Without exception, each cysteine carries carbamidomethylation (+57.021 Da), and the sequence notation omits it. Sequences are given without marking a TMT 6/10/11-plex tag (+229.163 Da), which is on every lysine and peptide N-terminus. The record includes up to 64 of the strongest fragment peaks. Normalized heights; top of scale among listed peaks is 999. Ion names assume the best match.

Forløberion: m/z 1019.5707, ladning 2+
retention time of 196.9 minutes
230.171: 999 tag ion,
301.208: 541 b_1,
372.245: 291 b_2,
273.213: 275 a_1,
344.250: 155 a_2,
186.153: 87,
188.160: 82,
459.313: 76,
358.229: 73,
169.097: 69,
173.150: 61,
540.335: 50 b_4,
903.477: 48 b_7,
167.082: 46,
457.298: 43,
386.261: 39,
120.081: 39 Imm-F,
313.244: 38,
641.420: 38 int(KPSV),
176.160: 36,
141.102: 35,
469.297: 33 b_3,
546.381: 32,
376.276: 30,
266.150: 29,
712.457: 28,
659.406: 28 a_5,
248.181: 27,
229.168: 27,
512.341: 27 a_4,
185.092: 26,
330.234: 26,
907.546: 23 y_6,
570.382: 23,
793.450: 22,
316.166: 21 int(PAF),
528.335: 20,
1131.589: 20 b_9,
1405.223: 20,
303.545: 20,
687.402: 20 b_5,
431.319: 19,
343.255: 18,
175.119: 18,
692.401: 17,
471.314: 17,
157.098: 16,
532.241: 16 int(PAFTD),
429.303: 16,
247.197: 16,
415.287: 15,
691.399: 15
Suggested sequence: AAPAFTDLDTKPSVF
P(correct): 99%
Theoretical neutral mass: 2037.1188 Da; Matched intensity: 69%; Cleavages seen: 7 of 14; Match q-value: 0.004; Protein: ATP synthase subunit beta, chloroplastic (atpB, Q4G3C8); Protein positions: 118-132; Organism: Emiliania huxleyi; Precursor neutral mass: 2037.127 Da; Order not fixed by the main ion series: T6-D7, L8-D9, T10-F15

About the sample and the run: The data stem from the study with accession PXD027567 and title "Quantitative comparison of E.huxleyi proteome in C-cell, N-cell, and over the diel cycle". Sample: Emiliania huxleyi. Quantitative TMT proteomics of whole-cell Emiliania huxleyi proteome over a 24 hour light/dark cycle, and comparing calcifying C-cells with non-calcifying N-cells. The design samples time points across the diel cycle. Proteins were subjected to digestion with trypsin. Instrument = Q Exactive HF; fragmentation = HCD.